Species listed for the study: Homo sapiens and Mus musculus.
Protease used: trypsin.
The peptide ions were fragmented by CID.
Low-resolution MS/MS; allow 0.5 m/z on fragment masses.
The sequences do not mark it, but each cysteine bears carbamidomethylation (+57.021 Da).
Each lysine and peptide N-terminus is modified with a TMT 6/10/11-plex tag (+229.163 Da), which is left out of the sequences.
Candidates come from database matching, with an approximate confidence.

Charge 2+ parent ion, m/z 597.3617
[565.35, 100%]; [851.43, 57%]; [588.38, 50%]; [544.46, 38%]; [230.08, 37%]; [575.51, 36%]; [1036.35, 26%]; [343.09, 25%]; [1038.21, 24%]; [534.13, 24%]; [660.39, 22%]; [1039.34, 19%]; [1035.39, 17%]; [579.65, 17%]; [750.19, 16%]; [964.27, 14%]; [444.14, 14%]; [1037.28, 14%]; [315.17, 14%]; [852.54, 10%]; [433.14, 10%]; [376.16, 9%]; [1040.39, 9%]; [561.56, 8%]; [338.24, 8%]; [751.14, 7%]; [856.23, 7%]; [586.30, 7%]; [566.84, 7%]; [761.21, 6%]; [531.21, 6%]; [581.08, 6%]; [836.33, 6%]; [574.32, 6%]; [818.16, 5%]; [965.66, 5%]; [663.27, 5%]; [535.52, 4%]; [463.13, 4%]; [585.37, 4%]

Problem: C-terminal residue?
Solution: Lysine [K].

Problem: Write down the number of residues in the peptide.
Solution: The peptide has 7 residues.

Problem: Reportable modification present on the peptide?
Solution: No, nothing to report.

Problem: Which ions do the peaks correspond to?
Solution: a1+ = 315.17, b1+ = 343.09, y1+ = 376.16, y2+ = 433.14, b2+ = 444.14, b3+ = 531.21, y3+ = 534.13, p-H2O++ = 588.38, b4+ = 660.39, y4+ = 663.27, y5+ = 750.19, y5+ iso1 = 751.14, b5+ = 761.21, b6+ = 818.16, y6+ = 851.43, y6+ iso1 = 852.54

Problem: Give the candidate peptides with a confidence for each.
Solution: ITSETGK [99%]

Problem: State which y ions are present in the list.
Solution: y1, y2, y3, y4, y5 and y6.